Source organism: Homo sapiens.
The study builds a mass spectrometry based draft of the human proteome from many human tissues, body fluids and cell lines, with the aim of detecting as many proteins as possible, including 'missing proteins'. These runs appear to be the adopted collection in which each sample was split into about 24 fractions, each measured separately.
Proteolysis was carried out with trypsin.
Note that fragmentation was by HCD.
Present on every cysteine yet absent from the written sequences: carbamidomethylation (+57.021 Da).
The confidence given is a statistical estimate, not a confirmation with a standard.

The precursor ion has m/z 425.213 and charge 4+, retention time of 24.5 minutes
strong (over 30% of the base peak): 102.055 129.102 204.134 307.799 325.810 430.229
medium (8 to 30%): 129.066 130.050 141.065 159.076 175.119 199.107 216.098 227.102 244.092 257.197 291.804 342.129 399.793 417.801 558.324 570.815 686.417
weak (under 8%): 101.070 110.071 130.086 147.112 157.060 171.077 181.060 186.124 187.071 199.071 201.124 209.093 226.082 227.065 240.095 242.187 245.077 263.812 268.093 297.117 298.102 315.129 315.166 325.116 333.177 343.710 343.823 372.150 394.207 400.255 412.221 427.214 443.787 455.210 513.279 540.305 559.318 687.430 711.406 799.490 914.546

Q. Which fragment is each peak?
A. imm. Q = 101.070 | imm. E = 102.055 | y1-H2O = 129.102 | y1-NH3 = 130.086 | y1 = 147.112 | y2-H2O = 186.124 | y2 = 204.134 | a2 = 216.098 | b2-H2O = 226.082 | b2-NH3 = 227.065 | b2 = 244.092 | internal EQG-H2O = 297.117 | internal EQG = 315.129 | y3-H2O = 315.166 | y3 = 333.177 | internal PED = 342.129 | y6++ = 343.710 | b3 = 372.150 | y7++ = 400.255 | y4-H2O = 412.221 | y4 = 430.229 | internal PEDL = 455.210 | y9-H2O++ = 513.279 | y5 = 558.324 | y10++ = 570.815 | y6 = 686.417 | internal PEDLKK = 711.406

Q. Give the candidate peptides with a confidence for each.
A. NEQGEPEDLKKPEGK
Conf.: high

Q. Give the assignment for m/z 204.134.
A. That peak, m/z 204.134, is y2: the last 2 residues (GK), charge 1+.

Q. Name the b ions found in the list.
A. b2 and b3.

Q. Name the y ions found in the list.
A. y1, y2, y3, y4, y5, y6, y7 and y10.

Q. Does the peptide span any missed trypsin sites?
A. 1: after K10.